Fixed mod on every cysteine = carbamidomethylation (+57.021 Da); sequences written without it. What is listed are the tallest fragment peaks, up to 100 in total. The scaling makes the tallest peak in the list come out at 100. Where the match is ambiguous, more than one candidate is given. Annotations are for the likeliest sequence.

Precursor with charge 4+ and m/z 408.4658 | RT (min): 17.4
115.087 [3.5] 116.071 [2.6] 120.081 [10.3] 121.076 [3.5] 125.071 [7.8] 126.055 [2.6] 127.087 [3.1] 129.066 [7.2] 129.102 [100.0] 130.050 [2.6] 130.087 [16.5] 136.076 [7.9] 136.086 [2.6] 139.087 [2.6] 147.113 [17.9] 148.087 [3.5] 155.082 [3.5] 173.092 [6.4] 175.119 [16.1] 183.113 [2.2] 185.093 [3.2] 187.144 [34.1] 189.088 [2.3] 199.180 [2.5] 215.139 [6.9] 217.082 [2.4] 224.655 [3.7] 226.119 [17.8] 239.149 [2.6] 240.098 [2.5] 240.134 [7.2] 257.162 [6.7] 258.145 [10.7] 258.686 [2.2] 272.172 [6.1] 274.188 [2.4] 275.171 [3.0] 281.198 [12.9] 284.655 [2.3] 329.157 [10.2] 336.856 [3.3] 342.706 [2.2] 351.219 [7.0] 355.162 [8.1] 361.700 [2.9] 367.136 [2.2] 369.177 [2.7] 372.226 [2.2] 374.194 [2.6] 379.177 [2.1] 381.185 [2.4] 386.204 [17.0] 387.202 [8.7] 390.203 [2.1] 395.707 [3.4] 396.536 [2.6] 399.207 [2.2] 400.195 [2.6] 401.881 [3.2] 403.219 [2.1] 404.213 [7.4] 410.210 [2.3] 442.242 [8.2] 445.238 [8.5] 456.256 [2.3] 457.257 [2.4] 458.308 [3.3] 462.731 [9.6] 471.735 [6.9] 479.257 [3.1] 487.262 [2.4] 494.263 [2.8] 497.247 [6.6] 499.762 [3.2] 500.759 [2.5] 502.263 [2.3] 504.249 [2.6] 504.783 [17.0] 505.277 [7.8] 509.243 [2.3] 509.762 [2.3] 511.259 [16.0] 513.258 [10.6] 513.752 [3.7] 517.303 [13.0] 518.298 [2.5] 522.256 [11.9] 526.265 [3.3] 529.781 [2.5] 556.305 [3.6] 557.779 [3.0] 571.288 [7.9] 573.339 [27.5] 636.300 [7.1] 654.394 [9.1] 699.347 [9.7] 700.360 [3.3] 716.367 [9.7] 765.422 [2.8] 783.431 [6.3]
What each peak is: 147.113 y1 +K, 275.171 y2 +Q, 404.213 y3 +E, 517.303 y4 +L, 329.157 b3 +GRD, 442.242 b4 +L, 571.288 b5 +E, 699.347 b6 +Q, 471.735 b8++ +KD, 522.256 b9++ +T, 557.779 b10++ +A, 129.102 y1-H2O, 130.087 y1-NH3, 257.162 y2-H2O, 258.145 y2-NH3, 386.204 y3-H2O, 700.360 y12-H2O++, 462.731 b8-H2O++, 513.258 b9-H2O++, 513.752 b9-NH3++
Proposed peptide: GRDLEQKDTALEQK [high]
Mods: none | Bonds covered: 10 of 13 | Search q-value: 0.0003 | Observed mass: 1629.834 Da | Residues whose order the peaks leave open: G1-D3, K7-D8

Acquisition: Organisms in this study: Homo sapiens and Mus musculus. The sample: strain: hiPSC-derived induced neurons; material: induced neurons; time: 3 weeks; extract: postsynaptic density fraction. Proteins were digested with trypsin. Fragmentation: HCD; instrument: Q Exactive.